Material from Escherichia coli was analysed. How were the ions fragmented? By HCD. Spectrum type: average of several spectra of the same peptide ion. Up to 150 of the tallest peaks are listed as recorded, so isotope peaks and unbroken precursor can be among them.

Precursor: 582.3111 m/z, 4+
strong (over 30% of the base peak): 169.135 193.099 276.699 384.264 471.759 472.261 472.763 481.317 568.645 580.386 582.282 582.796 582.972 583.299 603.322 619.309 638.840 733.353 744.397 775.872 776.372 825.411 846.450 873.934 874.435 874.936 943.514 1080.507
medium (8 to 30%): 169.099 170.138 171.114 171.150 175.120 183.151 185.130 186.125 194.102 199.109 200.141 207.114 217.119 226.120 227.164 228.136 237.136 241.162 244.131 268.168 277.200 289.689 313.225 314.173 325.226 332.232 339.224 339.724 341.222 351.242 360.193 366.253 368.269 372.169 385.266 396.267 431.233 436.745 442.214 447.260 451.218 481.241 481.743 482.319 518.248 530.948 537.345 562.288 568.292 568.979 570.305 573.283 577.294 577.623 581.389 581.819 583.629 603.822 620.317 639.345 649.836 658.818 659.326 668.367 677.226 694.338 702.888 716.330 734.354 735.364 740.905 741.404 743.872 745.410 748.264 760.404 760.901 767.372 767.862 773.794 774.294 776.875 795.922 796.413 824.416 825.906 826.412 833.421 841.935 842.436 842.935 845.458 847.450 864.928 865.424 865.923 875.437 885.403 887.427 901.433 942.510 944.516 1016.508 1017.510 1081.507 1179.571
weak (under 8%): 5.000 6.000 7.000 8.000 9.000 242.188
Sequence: ALKAPVPVYAHVSM[Oxidation]INGDDGKK
Posterior probability: 99%
Also possible: nothing close
Molecular formula: C103H168N28O31S; Calculated monoisotopic mass: 2325.2151 Da; Share of listed intensity explained: 40%; Bond coverage: 17 of 21; Species: Escherichia coli; Order taken from the database: A1-L2, S13-M14, G20-K22
Matched peaks: 332.232 y3 | 447.260 y4 | 562.288 y5 | 619.309 y6 | 733.353 y7 | 1080.507 y10 | 1179.571 y11 | 658.818 y12 2+ | 694.338 y13 2+ | 775.872 y14 2+ | 825.411 y15 2+ | 873.934 y16 2+ | 185.130 b2 | 313.225 b3 | 384.264 b4 | 481.317 b5 | 241.162 b5 2+ | 580.386 b6 | 339.224 b7 2+ | 740.905 b14 2+ | 716.330 y7-NH3 | 1016.508 y10-CH4SO | 743.872 y14-CH4SO 2+ | 841.935 y16-CH4SO 2+ | 864.928 y16-H2O 2+ | 865.424 y16-NH3 2+ | 366.253 b4-H2O | 268.168 APV internal | 360.193 PVY internal | 372.169 YAH internal | 396.267 KAPV internal | 431.233 PVYA internal | 568.292 PVYAH internal | 339.724 b7 2+ M+1 | 385.266 b4 M+1 | 482.319 b5 M+1 | 581.389 b6 M+1 | 620.317 y6 M+1 | 659.326 y12 2+ M+1 | 734.354 y7 M+1 | 735.364 y7 M+2 | 741.404 b14 2+ M+1 | 776.372 y14 2+ M+1 | 776.875 y14 2+ M+2 | 825.906 y15 2+ M+1 | 826.412 y15 2+ M+2 | 842.436 y16-CH4SO 2+ M+1 | 842.935 y16-CH4SO 2+ M+2 | 865.923 y16-NH3 2+ M+1 | 874.435 y16 2+ M+1 | 874.936 y16 2+ M+2 | 875.437 y16 2+ M+3 | 1017.510 y10-CH4SO M+1 | 1081.507 y10 M+1